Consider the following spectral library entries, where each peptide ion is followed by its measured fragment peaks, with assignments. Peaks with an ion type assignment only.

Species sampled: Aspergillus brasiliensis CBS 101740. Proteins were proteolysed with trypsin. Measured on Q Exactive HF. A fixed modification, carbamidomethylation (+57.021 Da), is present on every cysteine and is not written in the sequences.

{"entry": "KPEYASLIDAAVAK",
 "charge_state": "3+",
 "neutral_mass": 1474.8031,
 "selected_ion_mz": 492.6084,
 "mz_values": [129.10, 130.09, 136.08, 147.11, 159.08, 187.07, 200.14, 201.12, 218.15, 226.15, 227.10, 229.12, 242.15, 258.11, 317.22, 337.19, 355.20, 357.18, 371.19, 388.25, 390.16, 459.29, 461.20, 518.26, 574.32, 589.30, 658.32, 676.33, 687.40, 761.42, 771.40, 789.41],
 "intensity_values": [21, 7, 6, 18, 6, 14, 6, 8, 46, 9, 12, 10, 8, 47, 16, 7, 6, 24, 10, 18, 9, 27, 5, 7, 100, 16, 33, 43, 42, 10, 17, 76],
 "ion": ["y(1)-H2O", "y(1)-NH3", "immonium Y", "y(1)", "int. AS", "int. DA", "y(2)-H2O", "y(2)-NH3", "y(2)", "b(2)", "int. PE", "int. ID", "int. AAV", "int. DAA", "y(3)", "b(3)-H2O", "b(3)", "int. DAAV", "int. IDAA", "y(4)", "int. PEY", "y(5)", "int. PEYA", "b(4)", "y(6)", "b(5)", "b(6)-H2O", "b(6)", "y(7)", "a(7)", "b(7)-H2O", "b(7)"]}
Estimated probability: 0.99